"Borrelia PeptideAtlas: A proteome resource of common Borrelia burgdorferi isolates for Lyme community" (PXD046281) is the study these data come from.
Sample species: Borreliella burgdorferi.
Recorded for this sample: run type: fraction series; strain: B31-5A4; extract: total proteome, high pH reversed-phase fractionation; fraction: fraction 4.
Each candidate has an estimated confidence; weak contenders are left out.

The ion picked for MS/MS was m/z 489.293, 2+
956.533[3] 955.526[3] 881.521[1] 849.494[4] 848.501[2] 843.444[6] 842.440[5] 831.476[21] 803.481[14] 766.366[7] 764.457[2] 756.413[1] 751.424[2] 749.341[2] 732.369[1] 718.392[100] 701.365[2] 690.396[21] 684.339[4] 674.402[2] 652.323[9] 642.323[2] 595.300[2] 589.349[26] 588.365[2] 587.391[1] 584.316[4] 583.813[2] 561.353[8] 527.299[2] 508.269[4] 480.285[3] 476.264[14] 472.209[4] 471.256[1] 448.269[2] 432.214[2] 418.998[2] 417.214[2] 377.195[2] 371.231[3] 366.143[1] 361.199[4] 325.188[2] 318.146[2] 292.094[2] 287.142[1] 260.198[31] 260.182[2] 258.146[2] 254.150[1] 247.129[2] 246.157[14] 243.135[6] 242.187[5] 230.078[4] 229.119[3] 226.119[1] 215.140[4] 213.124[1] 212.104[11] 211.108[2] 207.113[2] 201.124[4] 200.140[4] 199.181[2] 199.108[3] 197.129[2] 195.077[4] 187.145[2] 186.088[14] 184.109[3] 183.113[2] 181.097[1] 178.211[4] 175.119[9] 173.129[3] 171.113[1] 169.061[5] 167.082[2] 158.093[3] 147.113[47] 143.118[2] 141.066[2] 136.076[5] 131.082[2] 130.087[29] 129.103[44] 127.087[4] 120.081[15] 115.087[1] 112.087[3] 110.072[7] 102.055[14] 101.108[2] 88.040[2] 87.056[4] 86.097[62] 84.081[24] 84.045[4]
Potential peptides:
* KLESM[Oxidation]LLK: 0.90
Mods: oxidation on M5
Monoisotopic mass: 976.5627 Da
Intensity explained: 62%
Bonds covered: 4 of 7
Precursor neutral mass: 976.571 Da
Peak labels:
718.39,b6
86.10,imm(L/I)
147.11,y1
129.10,y1-H2O
260.20,y2
130.09,y1-NH3
589.35,y5-H2O
84.08,imm(K-NH3)
831.48,b7
690.40,a6
102.06,imm(E)
803.48,a7
243.14,internal-LE
242.19,b2
84.05,imm(E-H2O)
215.14,internal-LE-CO
371.23,b3
480.29,precursor-H2O^2
101.11,a1
701.37,b6-NH3